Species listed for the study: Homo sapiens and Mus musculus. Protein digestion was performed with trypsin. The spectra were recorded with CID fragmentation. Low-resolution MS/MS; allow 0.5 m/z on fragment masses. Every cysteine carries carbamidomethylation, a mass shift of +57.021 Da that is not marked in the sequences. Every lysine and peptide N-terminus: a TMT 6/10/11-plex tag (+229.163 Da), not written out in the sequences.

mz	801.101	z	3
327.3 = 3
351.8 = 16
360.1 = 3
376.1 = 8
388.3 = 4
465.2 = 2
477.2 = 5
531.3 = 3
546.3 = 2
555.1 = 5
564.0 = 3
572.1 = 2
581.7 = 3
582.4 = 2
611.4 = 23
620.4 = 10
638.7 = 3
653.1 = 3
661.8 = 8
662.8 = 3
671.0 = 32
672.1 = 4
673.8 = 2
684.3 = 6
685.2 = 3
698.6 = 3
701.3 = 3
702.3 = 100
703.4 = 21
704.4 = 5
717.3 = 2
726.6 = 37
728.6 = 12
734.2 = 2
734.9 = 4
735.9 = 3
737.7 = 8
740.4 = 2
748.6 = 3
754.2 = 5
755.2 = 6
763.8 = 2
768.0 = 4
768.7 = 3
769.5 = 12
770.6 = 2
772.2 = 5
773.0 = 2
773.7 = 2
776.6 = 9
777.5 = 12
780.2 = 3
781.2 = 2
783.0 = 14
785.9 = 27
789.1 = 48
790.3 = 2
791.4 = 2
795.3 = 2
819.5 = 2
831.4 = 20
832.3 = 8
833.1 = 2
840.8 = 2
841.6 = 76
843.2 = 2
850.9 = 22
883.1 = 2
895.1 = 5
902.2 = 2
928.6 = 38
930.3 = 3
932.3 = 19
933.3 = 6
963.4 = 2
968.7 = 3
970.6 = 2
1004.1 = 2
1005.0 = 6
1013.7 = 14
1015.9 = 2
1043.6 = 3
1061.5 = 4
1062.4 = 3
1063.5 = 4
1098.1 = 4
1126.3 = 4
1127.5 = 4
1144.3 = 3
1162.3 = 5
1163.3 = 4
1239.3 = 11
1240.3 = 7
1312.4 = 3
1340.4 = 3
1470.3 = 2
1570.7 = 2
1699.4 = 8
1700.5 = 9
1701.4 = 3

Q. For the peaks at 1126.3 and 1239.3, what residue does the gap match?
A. That is a gap of 113.0, so it matches leucine or isoleucine (L/I) (residue mass 113.1).

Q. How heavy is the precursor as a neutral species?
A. The value is 2400.281 Da, the product of (m/z − 1.00728) and 3.

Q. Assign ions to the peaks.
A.
376.1  y1
477.2  y2
702.3  y4
351.8  y4 2+
831.4  y5
932.3  y6
1061.5  y7
1162.3  y8
737.7  y11 2+
388.3  b2
572.1  b4
928.6  b7
1126.3  b9
1239.3  b10
620.4  b10 2+
1340.4  b11
671.0  b11 2+
1570.7  b13
785.9  b13 2+
850.9  b14 2+
1013.7  b17 2+
684.3  y4-H2O
611.4  b10-H2O 2+
661.8  b11-H2O 2+
726.6  b12-H2O 2+
776.6  b13-H2O 2+
841.6  b14-H2O 2+
360.1  a2
728.6  y11-H2O 2+ or y11-NH3 2+
703.4  y4 13C
832.3  y5 13C
933.3  y6 13C
1062.4  y7 13C
1163.3  y8 13C
1240.3  b10 13C

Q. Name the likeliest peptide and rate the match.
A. SAPSVQEPTLTETEPQTK (confidence 99%)

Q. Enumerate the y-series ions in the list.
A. y1, y2, y4, y5, y6, y7, y8 and y11.

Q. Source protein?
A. Microtubule-associated protein 2 (Map2, P20357, Mus musculus), residues 422 to 439.

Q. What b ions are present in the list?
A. b2, b4, b7, b9, b10, b11, b13, b14 and b17.